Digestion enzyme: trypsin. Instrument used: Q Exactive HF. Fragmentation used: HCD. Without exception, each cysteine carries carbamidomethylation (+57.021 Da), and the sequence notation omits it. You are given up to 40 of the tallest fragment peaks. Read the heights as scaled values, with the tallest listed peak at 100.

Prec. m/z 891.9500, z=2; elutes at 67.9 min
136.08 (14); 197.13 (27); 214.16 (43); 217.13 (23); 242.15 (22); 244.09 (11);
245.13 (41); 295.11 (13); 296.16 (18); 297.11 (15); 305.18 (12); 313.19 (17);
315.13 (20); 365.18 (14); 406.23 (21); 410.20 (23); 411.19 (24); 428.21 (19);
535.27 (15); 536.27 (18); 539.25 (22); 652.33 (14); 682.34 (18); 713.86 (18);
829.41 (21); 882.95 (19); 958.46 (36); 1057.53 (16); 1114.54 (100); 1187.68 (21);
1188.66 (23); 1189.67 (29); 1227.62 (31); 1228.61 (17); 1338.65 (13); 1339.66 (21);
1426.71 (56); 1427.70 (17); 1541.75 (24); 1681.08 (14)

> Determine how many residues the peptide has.
16 residues.

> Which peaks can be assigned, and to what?
1114.54 is y10, 214.16 is a2, 958.46 is y8, 1227.62 is y11, 411.19 is b4-NH3, 1541.75 is y14, 410.20 is b4-H2O, 242.15 is b2, 539.25 is b5-NH3, 406.23 is y4, 829.41 is y7, 1339.66 is y12-NH3 M+1, 315.13 is int(ADQ), 882.95 is p-H2O^2, 428.21 is b4, 296.16 is b3-NH3, 682.34 is y6, 313.19 is b3, 1057.53 is y9, 535.27 is y5, 652.33 is b6-NH3, 1338.65 is y12-NH3, 305.18 is y3, 244.09 is int(DQ)

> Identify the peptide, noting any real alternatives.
{"QLADQLGVEFFETSAK": "very strong"}

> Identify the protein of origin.
Ras-related protein Rab-3 (Rab3, P25228), residues 151 to 166.

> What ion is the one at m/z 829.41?
The m/z 829.41 peak is y7, meaning the last 7 residues (FFETSAK), charge 1+.

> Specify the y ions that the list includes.
y3, y4, y5, y6, y7, y8, y9, y10, y11 and y14.

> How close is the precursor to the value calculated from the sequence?
Error +1.0 ppm vs. calculated m/z 891.9491.